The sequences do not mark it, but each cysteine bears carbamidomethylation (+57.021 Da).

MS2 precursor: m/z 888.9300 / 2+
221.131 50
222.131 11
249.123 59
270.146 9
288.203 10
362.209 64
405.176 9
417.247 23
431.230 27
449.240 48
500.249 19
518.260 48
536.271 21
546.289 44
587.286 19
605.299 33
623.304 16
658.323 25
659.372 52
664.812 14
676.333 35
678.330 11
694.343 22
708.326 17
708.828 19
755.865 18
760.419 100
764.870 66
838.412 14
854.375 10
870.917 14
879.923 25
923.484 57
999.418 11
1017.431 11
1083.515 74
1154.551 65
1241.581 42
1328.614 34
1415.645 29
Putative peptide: TFLSSSACYTLEELR
Estimated confidence: favoured
Runners-up: TFLSSSACYTLEEIR (outside chance)
The I/L forms fit the peaks equally well.
Measured neutral mass: 1775.845 Da
Annotation for the first candidate:
- 221.131: a2
- 249.123: b2
- 288.203: y2
- 362.209: b3
- 417.247: y3
- 431.230: b4-H2O
- 449.240: b4
- 518.260: b5-H2O
- 536.271: b5
- 546.289: y4
- 605.299: b6-H2O
- 623.304: b6
- 659.372: y5
- 664.812: y11^2+
- 676.333: b7-H2O
- 694.343: b7
- 708.326: y12^2+
- 708.828: y12^2+ iso1
- 755.865: y13-H2O^2+
- 760.419: y6
- 764.870: y13^2+
- 854.375: b8
- 879.923: parent-H2O^2+
- 923.484: y7
- 999.418: b9-H2O
- 1017.431: b9
- 1083.515: y8
- 1154.551: y9
- 1241.581: y10
- 1328.614: y11
- 1415.645: y12

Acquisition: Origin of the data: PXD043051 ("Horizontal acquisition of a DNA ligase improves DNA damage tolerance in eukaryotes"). Source organism: Adineta vaga. Experimental condition: material: whole animal soluble protein extract. Cleaved with trypsin. Acquired on timsTOF Pro.